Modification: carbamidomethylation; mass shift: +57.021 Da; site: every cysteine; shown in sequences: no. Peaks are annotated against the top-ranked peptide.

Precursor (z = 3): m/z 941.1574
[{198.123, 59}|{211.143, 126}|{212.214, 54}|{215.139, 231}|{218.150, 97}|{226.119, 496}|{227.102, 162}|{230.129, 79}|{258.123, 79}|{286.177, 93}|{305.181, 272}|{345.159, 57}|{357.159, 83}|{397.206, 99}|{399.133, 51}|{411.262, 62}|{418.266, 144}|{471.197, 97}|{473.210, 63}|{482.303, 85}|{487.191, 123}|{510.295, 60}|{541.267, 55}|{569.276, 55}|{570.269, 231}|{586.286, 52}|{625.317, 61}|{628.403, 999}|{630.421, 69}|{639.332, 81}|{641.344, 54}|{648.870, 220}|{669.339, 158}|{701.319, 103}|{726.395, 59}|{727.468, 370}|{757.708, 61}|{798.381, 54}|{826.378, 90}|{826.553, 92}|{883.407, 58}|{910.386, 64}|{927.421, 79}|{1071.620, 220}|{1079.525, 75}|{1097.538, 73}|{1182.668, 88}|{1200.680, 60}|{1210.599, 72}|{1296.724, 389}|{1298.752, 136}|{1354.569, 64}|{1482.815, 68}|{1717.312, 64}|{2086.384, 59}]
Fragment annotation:
- y2, 218.150
- y3, 305.181
- y4, 418.266
- y6, 628.403
- y7, 727.468
- y8, 826.553
- y10, 1071.620
- y12, 1296.724
- y12²⁺, 648.870
- y13, 1482.815
- b2, 215.139
- b3, 286.177
- b6, 701.319
- b7, 798.381
- b8, 927.421
- b10, 1097.538
- b11, 1210.599
- y11-NH3, 1182.668
- b5-NH3, 569.276
- b8-NH3, 910.386
- b10-H2O, 1079.525
- internal PQ-CO, 198.123
- internal PL, 211.143
- internal PQ, 226.119
- internal PE, 227.102
- internal AW-CO, 230.129
- internal AW, 258.123
- internal MNV, 345.159
- internal PQM, 357.159
- internal PEIG, 397.206
- internal PLLS, 411.262
- internal AWND, 487.191
- internal PEIGI, 510.295
- internal PQMNV, 570.269
- internal PEIGIE, 639.332
- internal PQMNVV, 669.339
Leading candidate: TIAWNDPEIGIEWPQMNVVPLLSAK [almost certain]
Formula: C130H201N31O37S
Precursor error: -0.6 ppm
Intensity explained: 82%
Bond coverage: 16 of 24
Taxon: Cupriavidus metallidurans
Stretches of unproven order: T1-I2, W4-D6, I9-G10, P14-Q15, M16-N17, P20-L21, A24-K25

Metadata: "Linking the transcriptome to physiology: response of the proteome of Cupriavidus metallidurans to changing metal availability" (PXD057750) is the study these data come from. The sample was prepared from Cupriavidus metallidurans CH34. Sample conditions: medium: Tris-buffered mineral salt medium with sodium gluconate. The proteins had been digested by trypsin. Fragmentation by HCD; spectra measured on Orbitrap Exploris 480.